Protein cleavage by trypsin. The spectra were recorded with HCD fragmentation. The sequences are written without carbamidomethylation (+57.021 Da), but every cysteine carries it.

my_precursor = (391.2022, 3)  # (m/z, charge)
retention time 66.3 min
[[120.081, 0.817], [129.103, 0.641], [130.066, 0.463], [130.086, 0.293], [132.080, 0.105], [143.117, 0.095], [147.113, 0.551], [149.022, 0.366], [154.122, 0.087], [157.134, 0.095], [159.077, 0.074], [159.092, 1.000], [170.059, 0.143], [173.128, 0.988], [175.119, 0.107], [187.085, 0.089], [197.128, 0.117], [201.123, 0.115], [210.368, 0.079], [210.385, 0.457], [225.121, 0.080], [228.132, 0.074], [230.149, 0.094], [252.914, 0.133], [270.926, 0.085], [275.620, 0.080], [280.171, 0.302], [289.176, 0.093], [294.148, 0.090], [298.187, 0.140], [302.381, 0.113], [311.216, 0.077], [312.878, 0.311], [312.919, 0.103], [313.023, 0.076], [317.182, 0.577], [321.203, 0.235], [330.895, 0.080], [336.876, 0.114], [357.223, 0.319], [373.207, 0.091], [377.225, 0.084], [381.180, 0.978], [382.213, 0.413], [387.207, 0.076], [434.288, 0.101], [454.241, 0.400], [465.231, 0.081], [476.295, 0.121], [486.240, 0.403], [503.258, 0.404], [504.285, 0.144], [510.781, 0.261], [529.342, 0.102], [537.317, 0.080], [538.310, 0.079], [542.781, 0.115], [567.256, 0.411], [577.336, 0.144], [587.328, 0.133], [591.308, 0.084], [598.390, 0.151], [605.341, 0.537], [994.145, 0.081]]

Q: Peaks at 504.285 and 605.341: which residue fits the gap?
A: The spacing comes out at 101.056. That corresponds to threonine (T), residue mass 101.048.

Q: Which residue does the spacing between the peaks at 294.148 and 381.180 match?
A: The separation is 87.032, consistent with serine (S) at residue mass 87.032.

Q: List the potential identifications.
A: SLRFTWSM(ox)K 99%

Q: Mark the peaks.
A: {"y1": 147.113, "y2": 294.148, "y3": 381.180, "y4": 567.256, "y7++": 486.240, "y8++": 542.781, "b2": 201.123, "b3": 357.223, "b4": 504.285, "b5": 605.341, "y1-H2O": 129.103, "y1-NH3": 130.086, "y2-CH4SO": 230.149, "y3-CH4SO": 317.182, "y4-CH4SO": 503.258, "y4-NH3++": 275.620, "y7-CH4SO++": 454.241, "y8-CH4SO++": 510.781, "b5-H2O": 587.328, "b6-H2O++": 387.207, "a2": 173.128, "a4": 476.295, "imm(F)": 120.081, "imm(W)": 159.092}

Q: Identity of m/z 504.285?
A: The annotation at m/z 504.285 is b4, which stands for the first 4 residues (SLRF), charge 1+.

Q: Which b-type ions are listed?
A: b2, b3, b4 and b5.

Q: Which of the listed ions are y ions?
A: y1, y2, y3, y4, y7 and y8.